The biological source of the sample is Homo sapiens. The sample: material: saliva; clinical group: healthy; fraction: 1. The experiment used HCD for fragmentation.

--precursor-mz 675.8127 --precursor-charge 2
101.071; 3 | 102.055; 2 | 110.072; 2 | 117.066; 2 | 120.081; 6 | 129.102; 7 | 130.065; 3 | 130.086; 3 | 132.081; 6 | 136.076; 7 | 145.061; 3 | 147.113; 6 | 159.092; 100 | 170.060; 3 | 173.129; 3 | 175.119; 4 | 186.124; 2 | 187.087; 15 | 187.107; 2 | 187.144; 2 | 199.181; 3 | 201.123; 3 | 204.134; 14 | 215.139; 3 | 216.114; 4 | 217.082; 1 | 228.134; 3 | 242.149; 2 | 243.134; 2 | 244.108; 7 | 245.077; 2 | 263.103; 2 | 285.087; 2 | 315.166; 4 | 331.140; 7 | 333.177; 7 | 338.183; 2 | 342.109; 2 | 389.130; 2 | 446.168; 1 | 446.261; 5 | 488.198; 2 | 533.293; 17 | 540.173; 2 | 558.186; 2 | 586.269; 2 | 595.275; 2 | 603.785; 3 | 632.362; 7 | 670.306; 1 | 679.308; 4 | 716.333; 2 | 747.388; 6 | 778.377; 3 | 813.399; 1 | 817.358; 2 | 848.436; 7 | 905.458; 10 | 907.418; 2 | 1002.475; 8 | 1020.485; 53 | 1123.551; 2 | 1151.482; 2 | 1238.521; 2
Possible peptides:
1. SGWN[Deamidated]GTDVSLEGK (prob. 99%)
Formula: C57H87N15O23
Precursor mass error: +0.7 ppm
Matched intensity: 76%
Source protein: Alpha-2-macroglobulin-like protein 1 (A2ML1, A8K2U0)
Residues whose order the peaks leave open: S1-G2
Fragment annotation:
y1 147.113
y2 204.134
y3 333.177
y4 446.261
y5 533.293
y6 632.362
y7 747.388
y8 848.436
y9 905.458
y10 1020.485
y11^2 603.785
b2 145.061
b3 331.140
b4 446.168
y1-H2O 129.102
y1-NH3 130.086
y2-H2O 186.124
y2-NH3 187.107
y3-H2O 315.166
y10-H2O 1002.475
y11-NH3^2 595.275
a2 117.066
internal SL-CO 173.129
internal SL 201.123
internal LE-CO 215.139
internal GW-CO 216.114
internal TD 217.082
internal LE 243.134
internal GW 244.108
internal N[Deamidated]GTD 389.130
imm. E 102.055
imm. W 159.092